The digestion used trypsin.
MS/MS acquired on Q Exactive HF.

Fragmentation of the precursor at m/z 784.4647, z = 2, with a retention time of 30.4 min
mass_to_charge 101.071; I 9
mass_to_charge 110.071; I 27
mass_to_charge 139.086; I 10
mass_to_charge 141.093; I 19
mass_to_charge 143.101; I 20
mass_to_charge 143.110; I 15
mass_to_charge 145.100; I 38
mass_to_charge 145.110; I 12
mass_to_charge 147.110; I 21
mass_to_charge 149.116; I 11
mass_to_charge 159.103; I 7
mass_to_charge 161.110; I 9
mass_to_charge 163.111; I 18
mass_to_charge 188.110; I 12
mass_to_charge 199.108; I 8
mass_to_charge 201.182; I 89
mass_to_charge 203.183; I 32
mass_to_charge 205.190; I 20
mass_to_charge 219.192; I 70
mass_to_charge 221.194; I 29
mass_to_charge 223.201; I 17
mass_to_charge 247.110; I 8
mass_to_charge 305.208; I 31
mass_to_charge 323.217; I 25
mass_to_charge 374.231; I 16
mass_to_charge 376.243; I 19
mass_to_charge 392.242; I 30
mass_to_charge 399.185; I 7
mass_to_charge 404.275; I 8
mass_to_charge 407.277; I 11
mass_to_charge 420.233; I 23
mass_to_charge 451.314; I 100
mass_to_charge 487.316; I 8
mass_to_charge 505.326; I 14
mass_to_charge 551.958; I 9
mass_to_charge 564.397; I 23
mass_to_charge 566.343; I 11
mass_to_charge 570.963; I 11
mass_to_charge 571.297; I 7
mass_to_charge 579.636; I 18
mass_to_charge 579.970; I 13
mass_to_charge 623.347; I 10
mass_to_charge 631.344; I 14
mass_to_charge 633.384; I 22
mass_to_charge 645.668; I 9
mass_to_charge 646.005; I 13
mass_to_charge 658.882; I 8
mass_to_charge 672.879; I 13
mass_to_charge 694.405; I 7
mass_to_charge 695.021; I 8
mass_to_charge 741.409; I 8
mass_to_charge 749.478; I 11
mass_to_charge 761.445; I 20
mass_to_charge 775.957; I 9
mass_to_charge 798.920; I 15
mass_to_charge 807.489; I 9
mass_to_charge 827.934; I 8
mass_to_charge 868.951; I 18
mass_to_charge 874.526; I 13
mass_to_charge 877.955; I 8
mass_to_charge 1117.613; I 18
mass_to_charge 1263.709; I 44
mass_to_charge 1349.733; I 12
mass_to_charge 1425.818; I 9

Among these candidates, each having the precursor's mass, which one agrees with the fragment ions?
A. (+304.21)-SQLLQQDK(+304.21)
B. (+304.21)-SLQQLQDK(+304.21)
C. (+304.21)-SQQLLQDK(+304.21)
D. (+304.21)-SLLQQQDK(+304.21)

B fits best. Looking at matched b and y ions, we get 7 for A, 10 for B, 8 for C and 7 for D.

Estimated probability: 99%
Peak annotations:
101.071 imm Q
392.242 b1
451.314 y1
487.316 b2-H2O
505.326 b2
566.343 y2
633.384 b3
694.405 y3
761.445 b4
775.957 p-NH3++
807.489 y4
874.526 b5
1117.613 b7